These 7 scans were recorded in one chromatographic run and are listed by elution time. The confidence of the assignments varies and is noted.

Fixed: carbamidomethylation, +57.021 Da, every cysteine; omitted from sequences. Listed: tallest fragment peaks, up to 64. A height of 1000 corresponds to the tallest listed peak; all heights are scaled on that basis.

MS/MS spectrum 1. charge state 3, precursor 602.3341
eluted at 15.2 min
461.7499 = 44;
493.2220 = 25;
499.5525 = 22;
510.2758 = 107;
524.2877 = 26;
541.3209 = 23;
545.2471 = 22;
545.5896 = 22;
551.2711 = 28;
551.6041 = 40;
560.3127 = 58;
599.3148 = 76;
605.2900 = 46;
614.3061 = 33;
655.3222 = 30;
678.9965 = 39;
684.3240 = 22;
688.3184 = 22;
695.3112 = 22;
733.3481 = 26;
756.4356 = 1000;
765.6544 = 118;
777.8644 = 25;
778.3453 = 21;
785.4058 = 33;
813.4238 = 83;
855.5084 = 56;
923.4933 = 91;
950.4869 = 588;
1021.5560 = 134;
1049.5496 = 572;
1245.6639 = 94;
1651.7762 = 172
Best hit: GALRGTAGEHVPVGTVQR (confidence 60%)
Measured neutral mass: 1803.980 Da
Peak annotations:
461.7499 = 44 [?];
493.2220 = 25 [?];
499.5525 = 22 [?];
510.2758 = 107 [?];
524.2877 = 26 [?];
541.3209 = 23 [?];
545.2471 = 22 [?];
545.5896 = 22 [?];
551.2711 = 28 [?];
551.6041 = 40 [?];
560.3127 = 58 [y(5)];
599.3148 = 76 [?];
605.2900 = 46 [?];
614.3061 = 33 [?];
655.3222 = 30 [?];
678.9965 = 39 [?];
684.3240 = 22 [?];
688.3184 = 22 [?];
695.3112 = 22 [?];
733.3481 = 26 [?];
756.4356 = 1000 [y(7)];
765.6544 = 118 [?];
777.8644 = 25 [?];
778.3453 = 21 [?];
785.4058 = 33 [?];
813.4238 = 83 [b(9)];
855.5084 = 56 [y(8)];
923.4933 = 91 [?];
950.4869 = 588 [b(10)];
1021.5560 = 134 [a(11)];
1049.5496 = 572 [b(11)];
1245.6639 = 94 [b(13)];
1651.7762 = 172 [?]

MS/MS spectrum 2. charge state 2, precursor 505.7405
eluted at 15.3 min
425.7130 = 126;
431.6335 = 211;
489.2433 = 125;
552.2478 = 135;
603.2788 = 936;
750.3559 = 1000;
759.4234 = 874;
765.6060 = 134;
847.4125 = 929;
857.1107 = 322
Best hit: YPFNNEAR (confidence 95%)
Measured neutral mass: 1009.466 Da
Peak annotations:
425.7130 = 126 [?];
431.6335 = 211 [?];
489.2433 = 125 [y(4)];
552.2478 = 135 [?];
603.2788 = 936 [y(5)];
750.3559 = 1000 [y(6)];
759.4234 = 874 [?];
765.6060 = 134 [?];
847.4125 = 929 [y(7)];
857.1107 = 322 [?]

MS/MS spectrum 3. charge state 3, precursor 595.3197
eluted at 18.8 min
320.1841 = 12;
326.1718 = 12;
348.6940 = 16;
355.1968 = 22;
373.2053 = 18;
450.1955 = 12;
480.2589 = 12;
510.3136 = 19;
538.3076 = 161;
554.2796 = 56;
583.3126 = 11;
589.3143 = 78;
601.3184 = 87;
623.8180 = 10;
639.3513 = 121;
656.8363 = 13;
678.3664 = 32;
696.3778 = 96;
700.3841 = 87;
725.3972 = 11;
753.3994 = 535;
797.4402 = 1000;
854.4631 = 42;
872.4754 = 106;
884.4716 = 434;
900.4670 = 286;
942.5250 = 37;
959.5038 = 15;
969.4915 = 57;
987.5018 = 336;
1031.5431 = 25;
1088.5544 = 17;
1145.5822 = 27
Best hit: not identified
Measured neutral mass: 1782.937 Da

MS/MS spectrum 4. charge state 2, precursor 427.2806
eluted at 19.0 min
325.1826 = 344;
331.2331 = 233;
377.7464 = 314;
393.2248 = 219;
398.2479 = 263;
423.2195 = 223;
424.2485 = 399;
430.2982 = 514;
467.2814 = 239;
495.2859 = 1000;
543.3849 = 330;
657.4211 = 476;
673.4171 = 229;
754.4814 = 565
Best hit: VPNIVAIK (confidence 95%)
Measured neutral mass: 852.547 Da
Peak annotations:
325.1826 = 344 [?];
331.2331 = 233 [y(3)];
377.7464 = 314 [y(7)^2+];
393.2248 = 219 [?];
398.2479 = 263 [?];
423.2195 = 223 [?];
424.2485 = 399 [b(4)];
430.2982 = 514 [y(4)];
467.2814 = 239 [?];
495.2859 = 1000 [?];
543.3849 = 330 [y(5)];
657.4211 = 476 [y(6)];
673.4171 = 229 [?];
754.4814 = 565 [y(7)]

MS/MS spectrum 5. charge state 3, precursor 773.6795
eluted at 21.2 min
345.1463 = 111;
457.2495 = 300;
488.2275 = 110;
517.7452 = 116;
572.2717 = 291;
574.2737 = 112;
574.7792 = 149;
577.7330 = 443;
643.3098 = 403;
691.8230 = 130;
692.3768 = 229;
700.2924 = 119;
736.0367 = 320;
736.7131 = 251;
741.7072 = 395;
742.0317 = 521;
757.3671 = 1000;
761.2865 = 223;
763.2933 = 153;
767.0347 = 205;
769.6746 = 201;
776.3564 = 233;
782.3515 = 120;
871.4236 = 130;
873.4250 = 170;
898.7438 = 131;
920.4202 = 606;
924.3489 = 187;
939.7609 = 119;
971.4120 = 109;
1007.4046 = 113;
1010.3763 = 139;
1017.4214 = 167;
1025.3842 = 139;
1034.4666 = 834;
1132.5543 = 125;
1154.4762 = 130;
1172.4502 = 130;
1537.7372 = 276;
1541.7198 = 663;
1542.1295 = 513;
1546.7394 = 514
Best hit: unassigned
Measured neutral mass: 2318.017 Da

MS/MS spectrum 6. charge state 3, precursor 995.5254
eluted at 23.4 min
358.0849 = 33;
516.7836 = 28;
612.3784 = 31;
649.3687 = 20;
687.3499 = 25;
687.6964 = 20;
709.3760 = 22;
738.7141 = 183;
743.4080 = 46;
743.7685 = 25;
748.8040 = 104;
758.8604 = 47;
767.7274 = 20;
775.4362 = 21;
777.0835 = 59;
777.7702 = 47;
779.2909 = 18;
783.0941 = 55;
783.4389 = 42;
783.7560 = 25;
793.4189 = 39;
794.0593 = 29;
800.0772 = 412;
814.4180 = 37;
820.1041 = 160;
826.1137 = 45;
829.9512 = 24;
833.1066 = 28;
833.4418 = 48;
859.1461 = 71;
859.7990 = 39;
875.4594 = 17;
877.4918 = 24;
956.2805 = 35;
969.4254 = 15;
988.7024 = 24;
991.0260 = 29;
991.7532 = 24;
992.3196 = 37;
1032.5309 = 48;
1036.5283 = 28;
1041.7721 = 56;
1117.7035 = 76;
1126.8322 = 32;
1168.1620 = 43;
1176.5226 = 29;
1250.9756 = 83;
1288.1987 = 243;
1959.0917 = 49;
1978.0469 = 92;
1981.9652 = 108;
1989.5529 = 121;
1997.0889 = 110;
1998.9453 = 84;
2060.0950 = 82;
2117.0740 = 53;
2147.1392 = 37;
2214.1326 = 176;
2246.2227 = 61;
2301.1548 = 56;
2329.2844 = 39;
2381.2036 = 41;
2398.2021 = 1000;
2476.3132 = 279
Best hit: no reliable match
Measured neutral mass: 2983.554 Da

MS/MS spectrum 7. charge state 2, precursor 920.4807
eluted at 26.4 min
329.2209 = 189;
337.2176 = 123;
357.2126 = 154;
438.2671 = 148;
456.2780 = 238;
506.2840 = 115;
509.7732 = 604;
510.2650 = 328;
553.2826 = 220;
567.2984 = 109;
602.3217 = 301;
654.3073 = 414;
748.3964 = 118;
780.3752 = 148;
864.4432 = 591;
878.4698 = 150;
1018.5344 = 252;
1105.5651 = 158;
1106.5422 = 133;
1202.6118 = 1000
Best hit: unidentified
Measured neutral mass: 1838.947 Da

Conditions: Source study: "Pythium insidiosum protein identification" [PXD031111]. The sample was prepared from Pythium sp. PV So7. The study profiles the secreted/extracellular proteome (secretome) of the human and animal pathogenic oomycete Pythium insidiosum, strain Pi-S, a clinical isolate. Cell-free culture filtrates from cultures grown at ambient (25 °C) and body (37 °C) temperature were analysed in duplicate to find temperature-responsive secreted proteins. Sample details: strain: Pi-S; material: cell-free culture filtrate; medium: Sabouraud dextrose broth; time: 7 days; treatment: 25 °C (ambient temperature). Digestion of the proteins employed trypsin. Acquisition was done on Bruker Daltonics micrOTOF series.